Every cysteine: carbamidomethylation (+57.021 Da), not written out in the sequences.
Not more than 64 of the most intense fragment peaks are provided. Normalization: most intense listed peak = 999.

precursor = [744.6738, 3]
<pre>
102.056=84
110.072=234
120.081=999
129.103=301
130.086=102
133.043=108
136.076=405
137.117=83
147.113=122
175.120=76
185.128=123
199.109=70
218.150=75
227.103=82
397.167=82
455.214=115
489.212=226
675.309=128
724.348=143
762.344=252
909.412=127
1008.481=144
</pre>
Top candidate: EACPELDYFVVFSSVSCGR[+10.0083]
Posterior probability: 90%
Modifications: a heavy SILAC label on R19 | Formula: C91[13C]6H144N20[15N]4O32S2 | Mass error: +4.2 ppm | Intensity explained: 70% | Bonds covered: 6 of 18 | Source protein: Fatty acid synthase (FASN, P49327) | Location: 2008-2026
Matched peaks:
<pre>
102.056=84 [a(1)]
110.072=234 [?]
120.081=999 [immonium F]
129.103=301 [?]
130.086=102 [?]
133.043=108 [immonium C(cam)]
136.076=405 [immonium Y]
137.117=83 [?]
147.113=122 [?]
175.120=76 [?]
185.128=123 [y(1)]
199.109=70 [int(PE-CO)]
218.150=75 [?]
227.103=82 [int(PE)]
397.167=82 [?]
455.214=115 [y(8)++]
489.212=226 [y(4)]
675.309=128 [y(6)]
724.348=143 [?]
762.344=252 [y(7)]
909.412=127 [y(8)]
1008.481=144 [y(9)]
</pre>

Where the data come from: Conditions of this sample: organism: Homo sapiens; hepatitis C virus; strain: Huh7.5; material: cell lysate streptavidin pull-down; extract: biotinylated proteins, streptavidin enrichment, in-gel trypsin digest. Protein cleavage by trypsin. Acquisition: HCD on Q Exactive.